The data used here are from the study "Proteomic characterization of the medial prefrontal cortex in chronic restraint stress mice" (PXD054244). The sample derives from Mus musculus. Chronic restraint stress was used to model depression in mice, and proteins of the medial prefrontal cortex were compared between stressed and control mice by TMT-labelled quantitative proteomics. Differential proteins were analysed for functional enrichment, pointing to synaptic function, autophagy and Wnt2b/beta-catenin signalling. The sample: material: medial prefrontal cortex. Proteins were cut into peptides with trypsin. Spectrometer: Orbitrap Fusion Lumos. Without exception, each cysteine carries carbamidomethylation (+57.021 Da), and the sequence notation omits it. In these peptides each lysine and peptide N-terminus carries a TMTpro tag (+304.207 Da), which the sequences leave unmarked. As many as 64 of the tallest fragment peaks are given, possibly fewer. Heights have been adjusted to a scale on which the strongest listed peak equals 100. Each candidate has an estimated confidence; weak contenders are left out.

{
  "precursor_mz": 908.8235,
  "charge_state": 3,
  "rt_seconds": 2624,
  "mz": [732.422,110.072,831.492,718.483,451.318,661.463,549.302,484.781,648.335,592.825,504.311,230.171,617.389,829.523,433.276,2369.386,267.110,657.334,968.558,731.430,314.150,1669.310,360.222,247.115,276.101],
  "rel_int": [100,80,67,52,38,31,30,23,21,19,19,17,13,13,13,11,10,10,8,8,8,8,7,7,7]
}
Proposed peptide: GAALDVHESEPFSFSQGPLK
Confidence: 99%
Modified residues: only the fixed ones
Chemical formula: C111[13C]14H192N26[15N]4O37
Calculated monoisotopic mass: 2723.4416 Da
Protein match: C-terminal-binding protein 1 (Ctbp1, O88712)
Labelled peaks:
110.07,imm H
267.11,internal HE
433.28,b2
451.32,y1
484.78,b7^2
504.31,b3
549.30,b8^2
592.83,b9^2
617.39,b4
648.34,b10-H2O^2
657.33,b10^2
661.46,y3
718.48,y4
732.42,b5
829.52,y5-NH3
831.49,b6
968.56,b7